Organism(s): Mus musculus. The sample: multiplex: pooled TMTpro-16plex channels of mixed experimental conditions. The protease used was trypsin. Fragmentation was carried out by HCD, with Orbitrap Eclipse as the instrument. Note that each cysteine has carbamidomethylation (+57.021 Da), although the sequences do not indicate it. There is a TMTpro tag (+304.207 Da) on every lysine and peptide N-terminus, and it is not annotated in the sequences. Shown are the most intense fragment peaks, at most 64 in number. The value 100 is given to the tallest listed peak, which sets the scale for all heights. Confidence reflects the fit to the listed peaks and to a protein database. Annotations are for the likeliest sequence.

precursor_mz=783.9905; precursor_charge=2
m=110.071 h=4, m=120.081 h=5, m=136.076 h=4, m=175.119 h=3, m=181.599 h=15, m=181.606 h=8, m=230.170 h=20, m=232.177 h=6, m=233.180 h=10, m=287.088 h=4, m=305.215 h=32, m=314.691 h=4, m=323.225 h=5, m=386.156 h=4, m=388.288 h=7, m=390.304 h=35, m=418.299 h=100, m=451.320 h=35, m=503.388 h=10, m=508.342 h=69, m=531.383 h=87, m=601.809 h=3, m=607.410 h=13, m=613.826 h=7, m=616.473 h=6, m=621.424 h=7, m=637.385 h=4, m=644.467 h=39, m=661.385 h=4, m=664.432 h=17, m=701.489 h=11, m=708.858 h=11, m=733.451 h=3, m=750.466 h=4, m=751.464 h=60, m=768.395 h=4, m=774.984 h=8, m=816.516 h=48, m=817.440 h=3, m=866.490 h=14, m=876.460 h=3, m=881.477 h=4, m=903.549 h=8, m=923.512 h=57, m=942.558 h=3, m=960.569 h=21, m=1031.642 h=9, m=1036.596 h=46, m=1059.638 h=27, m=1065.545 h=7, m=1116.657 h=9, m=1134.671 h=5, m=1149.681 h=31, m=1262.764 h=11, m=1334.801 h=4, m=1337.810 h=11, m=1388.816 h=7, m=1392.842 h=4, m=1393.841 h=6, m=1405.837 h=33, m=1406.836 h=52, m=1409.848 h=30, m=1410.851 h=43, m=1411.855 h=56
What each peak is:
451.320 → y1
508.342 → y2
607.410 → y3
664.432 → y4
751.464 → y5
866.490 → y6
923.512 → y7
1036.596 → y8
1149.681 → y9
418.299 → b1
531.383 → b2
644.467 → b3
701.489 → b4
816.516 → b5
903.549 → b6
960.569 → b7
1059.638 → b8
1116.657 → b9
733.451 → y5-H2O
942.558 → b7-H2O
390.304 → a1
503.388 → a2
616.473 → a3
1031.642 → a8
774.984 → precursor-H2O^2+
305.215 → cleaved tag
Peptide: LLIGDSGVGK (0.60); alternatively IILGDSGVGK (0.25); alternatively LIIGDSGVGK (0.10)